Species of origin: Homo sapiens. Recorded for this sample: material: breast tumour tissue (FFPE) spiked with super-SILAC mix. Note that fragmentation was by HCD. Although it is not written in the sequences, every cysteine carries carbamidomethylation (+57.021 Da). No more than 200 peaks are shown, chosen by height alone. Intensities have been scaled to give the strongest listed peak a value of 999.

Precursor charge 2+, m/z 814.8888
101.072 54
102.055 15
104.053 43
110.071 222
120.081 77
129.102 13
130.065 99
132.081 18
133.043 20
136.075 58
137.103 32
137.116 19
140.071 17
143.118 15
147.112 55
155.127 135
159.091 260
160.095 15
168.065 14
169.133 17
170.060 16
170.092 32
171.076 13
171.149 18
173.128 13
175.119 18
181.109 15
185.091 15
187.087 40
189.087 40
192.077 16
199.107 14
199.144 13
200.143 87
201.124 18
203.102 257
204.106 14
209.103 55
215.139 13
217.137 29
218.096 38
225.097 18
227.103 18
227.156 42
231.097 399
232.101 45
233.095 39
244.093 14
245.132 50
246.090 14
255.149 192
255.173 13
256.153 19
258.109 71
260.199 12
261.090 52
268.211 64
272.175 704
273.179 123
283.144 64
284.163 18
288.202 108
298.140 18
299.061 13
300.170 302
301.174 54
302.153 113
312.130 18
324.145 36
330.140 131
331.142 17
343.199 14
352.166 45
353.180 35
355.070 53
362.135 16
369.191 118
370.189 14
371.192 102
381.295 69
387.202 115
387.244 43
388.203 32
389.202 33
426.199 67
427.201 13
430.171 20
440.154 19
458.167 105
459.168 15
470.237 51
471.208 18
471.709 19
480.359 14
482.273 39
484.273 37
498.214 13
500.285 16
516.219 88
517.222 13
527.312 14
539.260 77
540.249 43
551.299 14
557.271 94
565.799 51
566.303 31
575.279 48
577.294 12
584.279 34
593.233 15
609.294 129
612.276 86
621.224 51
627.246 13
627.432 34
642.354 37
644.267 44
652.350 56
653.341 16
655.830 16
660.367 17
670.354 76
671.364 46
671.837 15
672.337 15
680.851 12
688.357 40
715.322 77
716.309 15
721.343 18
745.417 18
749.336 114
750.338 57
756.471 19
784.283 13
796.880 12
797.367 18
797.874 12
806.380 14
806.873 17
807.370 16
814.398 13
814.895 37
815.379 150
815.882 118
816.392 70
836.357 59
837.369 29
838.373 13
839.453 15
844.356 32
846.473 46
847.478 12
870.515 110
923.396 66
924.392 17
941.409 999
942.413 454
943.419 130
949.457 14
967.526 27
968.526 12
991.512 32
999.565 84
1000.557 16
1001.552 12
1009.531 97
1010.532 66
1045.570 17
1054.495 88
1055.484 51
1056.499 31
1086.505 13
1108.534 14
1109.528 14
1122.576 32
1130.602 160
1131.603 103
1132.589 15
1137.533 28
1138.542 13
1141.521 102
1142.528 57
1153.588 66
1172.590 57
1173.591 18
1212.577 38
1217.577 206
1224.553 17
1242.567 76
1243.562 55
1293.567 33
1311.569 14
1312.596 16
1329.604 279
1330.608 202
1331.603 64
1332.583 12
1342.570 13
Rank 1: WLSTSIPEAQWHSS
Reliability: very strong
Modified residues: none | Molecular formula: C74H105N19O23 | Precursor error: -0.0 ppm | Cleavages seen: 10 of 13 | Species: Homo sapiens | Precursor neutral mass: 1627.763 Da | Order taken from the database: W1-L2, H12-S14
Fragment ions: 101.072: imm(Q) | 102.055: imm(E) | 110.071: imm(H) | 159.091: imm(W) | 160.095: imm(W)+i | 171.076: internal ST-18 | 173.128: internal LS-28 | 189.087: internal ST | 199.107: internal PE-28 | 201.124: internal LS | 225.097: internal HS | 227.103: internal PE | 272.175: a2 | 273.179: a2+i | 298.140: internal PEA | 300.170: b2 | 301.174: b2+i | 312.130: y3-18 | 324.145: internal WH | 330.140: y3 | 331.142: y3+i | 369.191: b3-18 | 387.202: b3 | 388.203: b3+i | 389.202: internal LSTS | 426.199: internal PEAQ | 427.201: internal PEAQ+i | 470.237: b4-18 | 471.208: y8(2+) | 471.709: y8(2+)+i | 498.214: y4-18 | 516.219: y4 | 517.222: y4+i | 557.271: b5-18 | 575.279: b5 | 612.276: internal PEAQW | 627.246: y5-17 | 644.267: y5 | 660.367: a6 | 670.354: b6-18 | 688.357: b6 | 715.322: y6 | 749.336: internal PEAQWH | 750.338: internal PEAQWH+i | 806.380: parent-17(2+) | 844.356: y7 | 923.396: y8-18 | 924.392: y8-18+i | 941.409: y8 | 942.413: y8+i | 943.419: y8+2i | 1054.495: y9 | 1141.521: y10 | 1142.528: y10+i | 1224.553: y11-18 | 1242.567: y11 | 1243.562: y11+i | 1329.604: y12 | 1330.608: y12+i | 1331.603: y12+2i